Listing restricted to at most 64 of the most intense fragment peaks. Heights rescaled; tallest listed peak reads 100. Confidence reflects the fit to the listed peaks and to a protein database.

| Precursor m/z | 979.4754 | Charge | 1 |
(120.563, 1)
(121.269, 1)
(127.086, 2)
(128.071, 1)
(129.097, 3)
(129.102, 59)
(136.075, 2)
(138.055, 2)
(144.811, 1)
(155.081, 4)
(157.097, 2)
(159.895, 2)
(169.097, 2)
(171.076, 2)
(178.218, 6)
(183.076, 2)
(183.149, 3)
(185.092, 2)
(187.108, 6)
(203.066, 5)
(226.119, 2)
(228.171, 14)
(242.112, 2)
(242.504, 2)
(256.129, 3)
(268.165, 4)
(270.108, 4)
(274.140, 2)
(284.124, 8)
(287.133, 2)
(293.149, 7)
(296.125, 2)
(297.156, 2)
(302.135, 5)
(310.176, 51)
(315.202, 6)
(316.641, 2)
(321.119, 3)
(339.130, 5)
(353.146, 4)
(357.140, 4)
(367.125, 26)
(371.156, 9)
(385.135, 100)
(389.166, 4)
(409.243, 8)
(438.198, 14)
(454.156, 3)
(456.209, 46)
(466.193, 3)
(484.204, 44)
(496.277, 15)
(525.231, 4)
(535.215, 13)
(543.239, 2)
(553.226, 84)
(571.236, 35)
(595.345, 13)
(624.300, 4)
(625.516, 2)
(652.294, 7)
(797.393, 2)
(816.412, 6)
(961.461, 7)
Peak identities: {"b(4)": 385.135, "b(6)-H2O": 553.226, "y(2)": 310.176, "a(5)": 456.209, "b(5)": 484.204, "b(6)": 571.236, "b(4)-H2O": 367.125, "y(4)": 496.277, "int. VK": 228.171, "y(5)": 595.345, "int. SDV-H2O": 284.124, "y(3)": 409.243, "b(7)-H2O": 652.294, "prec-H2O": 961.461, "int. VS": 187.108, "int. SVK": 315.202, "int. SDV": 302.135, "int. SD": 203.066, "b(3)": 270.108, "a(4)": 357.140, "int. SDVS": 389.166, "a(2)": 155.081, "b(5)-H2O": 466.193, "b(2)": 183.076, "a(6)": 543.239, "a(3)": 242.112, "Imm-Y": 136.075, "int. VS-H2O": 169.097}
Proposed peptides:
1. (-17.03)-QASDVSVKY (confident, 99%)
Elemental formula: C43H66N10O16 | Theoretical neutral mass: 978.4658 Da | Precursor error: +2.3 ppm | Share of listed intensity explained: 73% | Bond coverage: 6 of 8 | Protein match: Nucleoprotein TPR (TPR, P12270) | Position in protein: 170-178 | Neutral mass: 978.468 Da

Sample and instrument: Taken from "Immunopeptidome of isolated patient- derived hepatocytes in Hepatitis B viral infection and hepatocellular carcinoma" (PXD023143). The sample was obtained from Homo sapiens. The sample: extract: HLA-I bound peptides (immunoprecipitation). The peptides were not produced by a protease digestion step. Fragmentation was carried out by HCD, with Orbitrap Fusion Lumos as the instrument.